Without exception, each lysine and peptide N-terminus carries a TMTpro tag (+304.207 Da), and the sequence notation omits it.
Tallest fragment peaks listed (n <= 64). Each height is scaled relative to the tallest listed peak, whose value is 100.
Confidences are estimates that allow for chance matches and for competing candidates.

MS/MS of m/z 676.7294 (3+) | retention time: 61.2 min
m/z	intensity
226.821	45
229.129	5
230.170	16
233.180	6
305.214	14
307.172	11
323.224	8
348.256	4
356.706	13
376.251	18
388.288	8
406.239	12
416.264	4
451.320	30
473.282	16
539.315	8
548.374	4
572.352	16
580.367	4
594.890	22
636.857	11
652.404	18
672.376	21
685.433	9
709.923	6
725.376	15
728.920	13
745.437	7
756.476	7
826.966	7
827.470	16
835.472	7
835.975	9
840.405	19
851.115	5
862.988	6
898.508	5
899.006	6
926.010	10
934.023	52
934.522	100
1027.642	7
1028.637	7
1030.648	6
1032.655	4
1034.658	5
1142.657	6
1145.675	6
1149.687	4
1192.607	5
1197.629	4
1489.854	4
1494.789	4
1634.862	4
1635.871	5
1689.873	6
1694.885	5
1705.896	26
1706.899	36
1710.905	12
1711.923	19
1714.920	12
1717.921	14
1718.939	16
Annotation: 229.13 = y2-17 | 305.21 = whole tag | 348.26 = a1 | 376.25 = b1 | 416.26 = y4 | 473.28 = y5 | 539.32 = b2 | 572.35 = y6 | 594.89 = y9^2+ | 636.86 = b6^2+ | 652.40 = y10^2+ | 672.38 = b7^2+ | 685.43 = y7 | 709.92 = y11^2+ | 725.38 = b4 | 728.92 = b8^2+ | 745.44 = y12^2+ | 756.48 = y8 | 826.97 = y13^2+ | 835.47 = b11^2+ | 835.98 = b11^2+ isotope | 840.41 = b5 | 1489.85 = y12
Best match: AYADDKAIVGGIAR (confident)
Modifications: only the fixed ones; Error: +0.1 ppm; Explained intensity: 31%; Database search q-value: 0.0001; Observed mass: 2027.166 Da; Residues whose order the peaks leave open: I12-R14

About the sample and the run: Protein digestion was performed with trypsin. Which instrument? Orbitrap Fusion Lumos.